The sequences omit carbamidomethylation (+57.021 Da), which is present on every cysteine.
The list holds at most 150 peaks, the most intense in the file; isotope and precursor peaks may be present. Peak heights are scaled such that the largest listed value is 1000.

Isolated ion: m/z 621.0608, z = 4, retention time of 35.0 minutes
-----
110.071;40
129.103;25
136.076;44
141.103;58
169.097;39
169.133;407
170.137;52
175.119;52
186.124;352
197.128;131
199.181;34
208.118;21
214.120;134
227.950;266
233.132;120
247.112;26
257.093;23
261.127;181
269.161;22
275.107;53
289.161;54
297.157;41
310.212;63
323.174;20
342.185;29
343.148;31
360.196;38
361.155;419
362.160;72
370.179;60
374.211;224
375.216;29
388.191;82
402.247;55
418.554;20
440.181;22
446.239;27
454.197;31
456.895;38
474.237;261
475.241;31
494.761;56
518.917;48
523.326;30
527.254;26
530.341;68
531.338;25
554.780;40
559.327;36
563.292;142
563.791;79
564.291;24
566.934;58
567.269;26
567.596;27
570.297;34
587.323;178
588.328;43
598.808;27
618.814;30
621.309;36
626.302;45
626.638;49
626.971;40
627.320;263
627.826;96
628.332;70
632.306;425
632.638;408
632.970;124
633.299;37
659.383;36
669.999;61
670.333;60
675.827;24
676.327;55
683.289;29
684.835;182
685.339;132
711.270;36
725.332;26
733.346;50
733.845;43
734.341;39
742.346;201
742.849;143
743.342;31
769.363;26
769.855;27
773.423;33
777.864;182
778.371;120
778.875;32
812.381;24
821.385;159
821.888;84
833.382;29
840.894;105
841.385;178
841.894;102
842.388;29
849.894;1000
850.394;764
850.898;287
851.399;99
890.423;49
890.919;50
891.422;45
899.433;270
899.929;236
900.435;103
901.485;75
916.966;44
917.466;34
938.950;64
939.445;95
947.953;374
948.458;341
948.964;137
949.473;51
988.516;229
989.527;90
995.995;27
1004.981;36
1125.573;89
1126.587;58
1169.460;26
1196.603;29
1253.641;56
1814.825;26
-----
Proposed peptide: NVM[+15.9949]LLPVGSADDGAHSQNEKLNR - firm, 99%
Mods: oxidation on M3; Calculated mass: 2480.2078 Da; Error: +2.5 ppm; Bonds covered: 21 of 22; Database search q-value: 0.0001; Order not shown by the fragments: N1-V2
Peak assignments:
mz,ion
849.894,y16^2
850.394,y16^2 isotope
632.306,y18^3
361.155,b3
632.638,y18^3 isotope
169.133,int(PV-CO)
947.953,y18^2
186.124,a2
948.458,y18^2 isotope
850.898,y16^2 2nd isotope
899.433,y17^2
627.320,y11^2
474.237,b4
899.929,y17^2 isotope
988.516,y8
374.211,int(M[+15.9949]LL)
742.346,y13^2
684.835,y12^2
777.864,y14^2
261.127,int(M[+15.9949]L)
587.323,b5
841.385,y16-NH3^2
821.385,y15^2
742.849,y13^2 isotope
563.292,y9^2
948.964,y18^2 2nd isotope
214.120,b2
685.339,y12^2 isotope
197.128,int(PV)
632.970,y18^3 2nd isotope
233.132,int(M[+15.9949]L-CO)
778.371,y14^2 isotope
840.894,y16-H2O^2
900.435,y17^2 2nd isotope
841.894,y16-NH3^2 isotope
851.399,y16^2 3rd isotope
627.826,y11^2 isotope
939.445,y18-NH3^2
989.527,y8 isotope
1125.573,y9
821.888,y15^2 isotope
563.791,y9^2 isotope
901.485,y7
362.160,b3 isotope
628.332,y11^2 2nd isotope
530.341,y4
938.950,y18-H2O^2
310.212,int(LPV)
669.999,y19^3
670.333,y19^3 isotope
566.934,y16^3
1253.641,y11
494.761,y8^2
676.327,y12-NH3^2
402.247,y3
289.161,y2
175.119,y1
170.137,int(PV-CO) isotope
949.473,y18^2 3rd isotope
733.346,y13-H2O^2
890.919,y17-H2O^2 isotope
890.423,y17-H2O^2
518.917,y14^3
891.422,y17-H2O^2 2nd isotope
588.328,b5 isotope
733.845,y13-H2O^2 isotope
297.157,b3-CH4SO
554.780,y9-NH3^2
110.071,imm(H)
734.341,y13-H2O^2 2nd isotope
360.196,int(VM[+15.9949]L)
456.895,y12^3
633.299,y18^3 3rd isotope
659.383,y5
559.327,a5
570.297,b5-NH3
773.423,y6
778.875,y14^2 2nd isotope
343.148,b3-H2O
475.241,b4 isotope
618.814,y11-NH3^2
523.326,b5-CH4SO
842.388,y16-NH3^2 2nd isotope
375.216,int(M[+15.9949]LL) isotope
1196.603,y10
598.808,y10^2
995.995,y19-NH3^2
247.112,int(VM[+15.9949])
567.269,y16^3 isotope
769.363,y14-NH3^2
812.381,y15-H2O^2
564.291,y9^2 2nd isotope
675.827,y12-H2O^2
418.554,y11^3

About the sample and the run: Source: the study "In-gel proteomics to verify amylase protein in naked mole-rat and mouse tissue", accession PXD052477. Species in the dataset: Mus musculus and Heterocephalus glaber. The protease used was trypsin. MS instrument: Orbitrap Exploris 480 | fragmentation: HCD.